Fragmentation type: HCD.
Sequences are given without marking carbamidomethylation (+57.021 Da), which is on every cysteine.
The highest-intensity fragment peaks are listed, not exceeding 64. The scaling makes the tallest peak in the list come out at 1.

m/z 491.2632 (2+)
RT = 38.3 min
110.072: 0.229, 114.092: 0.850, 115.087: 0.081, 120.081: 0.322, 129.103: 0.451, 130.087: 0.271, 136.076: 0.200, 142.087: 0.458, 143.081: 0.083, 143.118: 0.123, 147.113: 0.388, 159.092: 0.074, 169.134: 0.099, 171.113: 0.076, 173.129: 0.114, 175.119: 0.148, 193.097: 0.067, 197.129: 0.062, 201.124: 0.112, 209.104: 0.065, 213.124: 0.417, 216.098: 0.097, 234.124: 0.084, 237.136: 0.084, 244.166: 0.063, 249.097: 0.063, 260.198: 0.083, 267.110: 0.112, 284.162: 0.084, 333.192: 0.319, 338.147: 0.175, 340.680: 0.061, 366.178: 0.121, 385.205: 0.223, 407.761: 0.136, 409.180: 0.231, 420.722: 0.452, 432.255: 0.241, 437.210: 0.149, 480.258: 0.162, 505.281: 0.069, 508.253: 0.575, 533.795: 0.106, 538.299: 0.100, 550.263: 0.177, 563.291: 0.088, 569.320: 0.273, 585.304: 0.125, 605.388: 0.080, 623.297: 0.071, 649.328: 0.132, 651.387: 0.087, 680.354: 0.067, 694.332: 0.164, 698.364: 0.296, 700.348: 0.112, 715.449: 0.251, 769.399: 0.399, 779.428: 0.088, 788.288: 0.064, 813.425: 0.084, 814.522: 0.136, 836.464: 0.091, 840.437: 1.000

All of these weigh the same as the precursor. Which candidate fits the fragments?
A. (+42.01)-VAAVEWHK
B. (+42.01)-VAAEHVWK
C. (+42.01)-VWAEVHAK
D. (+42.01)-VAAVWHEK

B
For the b and y ions, the match counts are 9 for A, 13 for B, 4 for C and 9 for D.

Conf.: 99%
Peaks accounted for: imm. H 110.072, a1 114.092, int. AA-CO 115.087, y1-H2O 129.103, y1-NH3 130.087, b1 142.087, int. AA 143.081, y1 147.113, imm. W 159.092, b2 213.124, int. HV 237.136, int. EH-H2O 249.097, int. EH 267.110, b3 284.162, y2 333.192, int. AEH 338.147, y5-H2O++ 340.680, int. EHV 366.178, y6++ 385.205, y7++ 420.722, b5 550.263, y4 569.320, b6 649.328, y5-H2O 680.354, y5 698.364, y6 769.399, y7 840.437